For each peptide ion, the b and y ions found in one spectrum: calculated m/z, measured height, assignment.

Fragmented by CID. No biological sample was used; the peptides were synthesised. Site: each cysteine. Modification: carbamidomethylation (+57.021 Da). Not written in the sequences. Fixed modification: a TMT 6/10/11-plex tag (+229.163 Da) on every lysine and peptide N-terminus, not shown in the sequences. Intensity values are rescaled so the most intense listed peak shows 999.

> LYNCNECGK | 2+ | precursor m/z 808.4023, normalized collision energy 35
343.254	304	b1
376.276	739	y1
433.297	304	y2
506.318	304	b2
555.747	87	y7²⁺
593.328	521	y3
620.361	304	b3
637.279	217	y8²⁺
722.370	999	y4
780.391	565	b4
836.413	174	y5
894.434	261	b5
996.444	391	y6
1023.477	304	b6
1110.487	521	y7
1183.507	174	b7
1240.529	261	b8
1273.550	565	y8

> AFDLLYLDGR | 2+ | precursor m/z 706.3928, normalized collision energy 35
232.140	430	y2
301.207	110	b1
312.161	20	y5²⁺
347.167	30	y3
425.245	30	y7²⁺
448.276	70	b2
460.251	40	y4
482.759	30	y8²⁺
556.293	669	y9²⁺
563.303	939	b3
623.315	110	y5
676.387	430	b4
736.399	100	y6
789.471	380	b5
849.483	809	y7
952.534	270	b6
964.510	90	y8
1065.618	130	b7
1111.578	280	y9
1180.645	999	b8
1237.667	80	b9

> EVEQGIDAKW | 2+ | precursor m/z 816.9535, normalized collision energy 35
359.213	180	b1
431.255	20	y5²⁺
458.281	110	b2
459.766	40	y6²⁺
562.355	100	y2
587.324	270	b3
588.317	100	y8²⁺
633.392	799	y3
715.382	999	b4
748.419	160	y4
772.404	120	b5
861.503	40	y5
885.488	120	b6
918.525	180	y6
1000.515	729	b7
1046.583	80	y7
1071.552	70	b8
1175.626	120	y8
1274.694	110	y9

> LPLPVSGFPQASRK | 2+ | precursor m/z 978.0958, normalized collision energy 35
343.254	280	b1
376.276	120	y1
440.307	30	b2
553.391	180	b3
560.327	40	y8²⁺
603.843	30	y9²⁺
619.409	30	y3
650.444	30	b4
653.377	20	y10²⁺
690.446	40	y4
701.904	270	y11²⁺
749.512	80	b5
758.446	30	y12²⁺
790.462	50	b13²⁺
806.972	949	y13²⁺
818.505	20	y5
836.544	50	b6
893.566	20	b7
915.557	210	y6
1040.634	70	b8
1062.626	30	y7
1119.647	60	y8
1137.687	10	b9
1206.679	120	y9
1305.748	30	y10
1336.783	20	b11
1402.800	440	y11
1515.885	20	y12
1579.916	90	b13
1612.937	999	y13

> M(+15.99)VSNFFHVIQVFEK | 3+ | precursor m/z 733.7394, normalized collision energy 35
376.276	190	y1
377.206	50	b1
440.260	10	y5²⁺
476.274	20	b2
505.318	210	y2
546.337	30	y7²⁺
554.776	639	b7²⁺
563.306	20	b3
604.310	999	b8²⁺
614.866	110	y8²⁺
652.387	719	y3
660.852	569	b9²⁺
677.349	110	b4
688.400	30	y9²⁺
724.882	260	b10²⁺
751.455	360	y4
774.416	569	b11²⁺
818.956	10	y11²⁺
824.417	100	b5
847.950	140	b12²⁺
862.472	140	y12²⁺
879.514	410	y5
912.006	10	y13²⁺
912.471	150	b13²⁺
971.486	300	b6
992.598	500	y6
1091.666	130	y7
1108.545	30	b7
1207.613	20	b8
1228.725	10	y8

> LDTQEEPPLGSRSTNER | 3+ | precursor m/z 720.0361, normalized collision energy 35
343.254	10	b1
458.281	90	b2
559.329	20	b3
606.284	20	y5
607.318	999	y11²⁺
671.839	70	y12²⁺
687.387	30	b4
800.390	10	y14²⁺
816.430	90	b5
850.914	140	y15²⁺
908.427	50	y16²⁺
927.973	20	b15²⁺
945.473	340	b6
992.495	150	b16²⁺

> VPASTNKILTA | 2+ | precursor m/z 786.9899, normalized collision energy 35
329.239	390	b1
497.328	20	b3
578.858	140	b7²⁺
584.361	20	b4
622.874	90	y10²⁺
635.400	340	b8²⁺
685.408	20	b5
691.942	500	b9²⁺
742.466	200	b10²⁺
774.529	20	y5
799.451	20	b6
888.572	30	y6
989.619	30	y7
1076.651	60	y8
1147.688	20	y9
1156.709	30	b7
1244.741	999	y10

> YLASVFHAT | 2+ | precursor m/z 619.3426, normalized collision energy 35
328.162	90	y3
393.234	20	b1
475.230	50	y4
506.318	30	b2
524.295	999	b7²⁺
559.813	949	b8²⁺
574.298	20	y5
577.355	80	b3
664.387	40	b4
763.455	190	b5
910.524	649	b6
1047.583	20	b7

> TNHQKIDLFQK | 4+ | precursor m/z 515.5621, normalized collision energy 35
252.671	20	y2²⁺
291.664	50	b3²⁺
326.205	60	y3²⁺
355.693	140	b4²⁺
356.550	220	b5³⁺
376.276	240	y1
382.747	10	y4²⁺
394.245	190	b6³⁺
432.587	999	b7³⁺
445.261	60	b2
470.282	709	b8³⁺
493.310	110	y8³⁺
496.803	70	y6²⁺
504.334	579	y2
519.305	40	b9³⁺
534.322	30	b5²⁺
538.996	10	y9³⁺
561.991	260	b10³⁺
582.320	90	b3
590.864	30	b6²⁺
648.377	60	b7²⁺
651.403	160	y3
675.431	140	y7²⁺
704.919	90	b8²⁺
739.461	70	y8²⁺
764.487	110	y4
778.453	90	b9²⁺
879.514	40	y5
992.598	10	y6

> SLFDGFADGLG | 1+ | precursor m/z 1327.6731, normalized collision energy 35
430.286	30	b2
577.355	50	b3
692.382	649	b4
749.403	60	b5
896.472	170	b6
967.509	140	b7
1082.536	999	b8
1139.557	150	b9
1252.641	390	b10

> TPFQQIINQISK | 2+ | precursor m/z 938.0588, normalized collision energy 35
331.218	300	b1
376.276	180	y1
463.308	569	y2
466.292	10	y6²⁺
575.339	110	b3
576.392	310	y3
586.864	30	y8²⁺
650.893	30	y9²⁺
703.398	230	b4
704.450	290	y4
772.954	330	y11²⁺
818.493	699	y5
831.456	440	b5
931.577	280	y6
944.540	180	b6
1044.661	330	y7
1057.624	350	b7
1171.667	160	b8
1172.720	320	y8
1299.726	220	b9
1300.779	240	y9
1412.810	260	b10
1447.847	50	y10
1499.842	120	b11
1544.900	999	y11